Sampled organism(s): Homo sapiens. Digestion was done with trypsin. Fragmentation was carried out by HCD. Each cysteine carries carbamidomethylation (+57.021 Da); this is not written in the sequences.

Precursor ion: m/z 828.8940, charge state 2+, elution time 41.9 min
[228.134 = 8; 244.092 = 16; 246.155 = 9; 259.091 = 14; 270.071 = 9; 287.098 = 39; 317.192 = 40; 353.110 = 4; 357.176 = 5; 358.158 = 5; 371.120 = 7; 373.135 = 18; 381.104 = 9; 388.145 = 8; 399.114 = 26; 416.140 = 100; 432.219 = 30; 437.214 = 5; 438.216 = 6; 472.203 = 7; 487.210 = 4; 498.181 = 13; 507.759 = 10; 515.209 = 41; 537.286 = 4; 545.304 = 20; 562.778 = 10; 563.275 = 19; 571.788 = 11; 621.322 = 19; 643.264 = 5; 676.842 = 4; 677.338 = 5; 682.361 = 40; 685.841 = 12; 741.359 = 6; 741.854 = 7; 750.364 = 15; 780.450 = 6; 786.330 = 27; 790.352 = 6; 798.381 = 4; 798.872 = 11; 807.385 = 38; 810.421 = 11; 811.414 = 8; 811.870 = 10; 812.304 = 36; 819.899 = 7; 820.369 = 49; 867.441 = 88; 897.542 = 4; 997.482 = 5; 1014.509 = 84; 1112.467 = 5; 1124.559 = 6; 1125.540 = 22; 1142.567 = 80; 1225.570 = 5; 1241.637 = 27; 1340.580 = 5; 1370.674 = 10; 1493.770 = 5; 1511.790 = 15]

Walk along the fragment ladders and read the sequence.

The precursor's neutral mass is 1655.773 Da, given m/z 828.8940 and charge 2+.

In the y series, reading runs from the C-terminus and begins at water plus a proton (19.018):
y2 246.155: +227.137 = a gap consistent with A + R, or L/I + N, or Q + V
y3 317.192: +71.037 = A
y4 432.219: +115.027 = D
y5 545.304: +113.085 = L/I
y6 682.361: +137.057 = H
y7 810.421: +128.060 = Q
y8 867.441: +57.020 = G
y9 1014.509: +147.068 = F
y10 1142.567: +128.058 = Q
y11 1241.637: +99.070 = V
y12 1370.674: +129.037 = E
Whole peptide (MH+) minus the last y ion: 286.11 = a gap of unknown composition

b series (read from the N-terminus; start 1.007, a proton):
b? 287.098: +286.091 = a gap of unknown composition
b? 416.140: +129.042 = E
b? 515.209: +99.069 = V
b? 643.264: +128.055 = Q
b? 1112.467: +469.203 = a gap of unknown composition
b? 1340.580: +228.113 = a gap consistent with D + L/I, or E + V, or M + P
Spacing between the final b ion and MH+ minus water: 298.19 = a gap of unknown composition

Result: [286.091]EVQFGQHLDA[227.137], incomplete where a mass is shown. Mass does not tell L from I, so L stands for either.

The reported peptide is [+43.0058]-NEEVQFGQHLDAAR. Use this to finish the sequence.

[+43.0058]-NE weighs 286.091, for the gap of 286.091.
AR weighs 227.138, for the gap of 227.137.
Its calculated mass is 1655.765 Da, and the precursor gives 1655.773.

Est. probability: 0.90
Fragment matches: b(3) at 416.140, y(8) at 867.441, y(9) at 1014.509, y(10) at 1142.567, precursor-NH3^2 at 820.369, b(4) at 515.209, y(3) at 317.192, y(6) at 682.361, b(2) at 287.098, y(4) at 432.219, y(11) at 1241.637, b(3)-NH3 at 399.114, y(10)-NH3 at 1125.540, y(5) at 545.304, y(11)^2 at 621.322, y(10)-NH3^2 at 563.275, y(13)^2 at 750.364, EE internal at 259.091, b(4)-NH3 at 498.181, y(12)^2 at 685.841, y(10)^2 at 571.788, y(7) at 810.421, y(10)-H2O^2 at 562.778, y(9)^2 at 507.759, y(12) at 1370.674, b(2)-NH3 at 270.071, y(2) at 246.155, a(3) at 388.145, VQ internal at 228.134, y(13)-NH3^2 at 741.854, y(13)-H2O^2 at 741.359, y(10)-H2O at 1124.559, b(11) at 1340.580, y(9)-NH3 at 997.482, y(12)-H2O^2 isotope at 677.338, EEV internal at 358.158, EVQ internal at 357.176, b(5) at 643.264, b(9) at 1112.467, HLDA internal at 437.214, a(4) at 487.210, y(12)-H2O^2 at 676.842